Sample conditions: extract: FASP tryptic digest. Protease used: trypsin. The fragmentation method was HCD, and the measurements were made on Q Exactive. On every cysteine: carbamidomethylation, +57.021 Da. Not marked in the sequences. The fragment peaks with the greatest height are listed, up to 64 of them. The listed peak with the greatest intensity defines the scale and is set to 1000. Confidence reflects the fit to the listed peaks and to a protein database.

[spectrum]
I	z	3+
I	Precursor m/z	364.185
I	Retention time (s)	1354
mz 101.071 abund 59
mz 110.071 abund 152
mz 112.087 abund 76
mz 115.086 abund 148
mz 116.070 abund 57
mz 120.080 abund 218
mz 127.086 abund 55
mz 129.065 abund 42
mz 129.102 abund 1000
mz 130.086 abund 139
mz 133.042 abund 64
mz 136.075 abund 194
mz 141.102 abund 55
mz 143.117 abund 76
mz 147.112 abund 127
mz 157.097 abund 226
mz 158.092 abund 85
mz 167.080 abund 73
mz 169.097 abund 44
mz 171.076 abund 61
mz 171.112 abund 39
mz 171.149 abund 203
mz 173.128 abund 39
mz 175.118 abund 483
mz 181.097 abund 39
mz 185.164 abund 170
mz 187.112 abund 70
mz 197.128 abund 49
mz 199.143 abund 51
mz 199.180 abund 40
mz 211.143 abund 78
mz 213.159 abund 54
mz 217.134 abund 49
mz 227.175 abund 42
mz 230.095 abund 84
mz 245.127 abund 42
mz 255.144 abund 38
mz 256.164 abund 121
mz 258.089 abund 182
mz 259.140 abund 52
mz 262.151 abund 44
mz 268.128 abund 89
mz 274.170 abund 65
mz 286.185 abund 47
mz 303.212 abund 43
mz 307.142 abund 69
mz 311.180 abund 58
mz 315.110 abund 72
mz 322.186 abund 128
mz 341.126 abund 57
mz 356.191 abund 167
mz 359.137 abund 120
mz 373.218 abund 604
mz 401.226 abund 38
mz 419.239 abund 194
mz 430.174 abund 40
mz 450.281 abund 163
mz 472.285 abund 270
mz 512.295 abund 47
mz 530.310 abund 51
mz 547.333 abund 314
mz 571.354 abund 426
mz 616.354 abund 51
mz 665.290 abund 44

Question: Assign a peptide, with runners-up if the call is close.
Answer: PCTANPFRK [almost certain, 99%]

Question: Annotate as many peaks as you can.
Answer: y1-H2O 129.102, y4 547.333, F immonium 120.080, b2 258.089, y3 450.281, y1-NH3 130.086, y1 147.112, b3 359.137, a2 230.095, R-NH3 immonium 112.087, y4(2+) 274.170, C(cam) immonium 133.042, b3-H2O 341.126, y4-NH3 530.310, y3-NH3(2+) 217.134, y2-NH3 286.185, y2 303.212, b4 430.174, int PFR 401.226

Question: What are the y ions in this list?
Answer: y1, y2, y3 and y4.

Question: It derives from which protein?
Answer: Mucin-5AC (MUC5AC, P98088, Homo sapiens), residues 1080 to 1088 (shared; other genes: 1).

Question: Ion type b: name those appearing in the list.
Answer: b2, b3 and b4.

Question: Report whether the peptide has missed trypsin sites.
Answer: 1: after R8.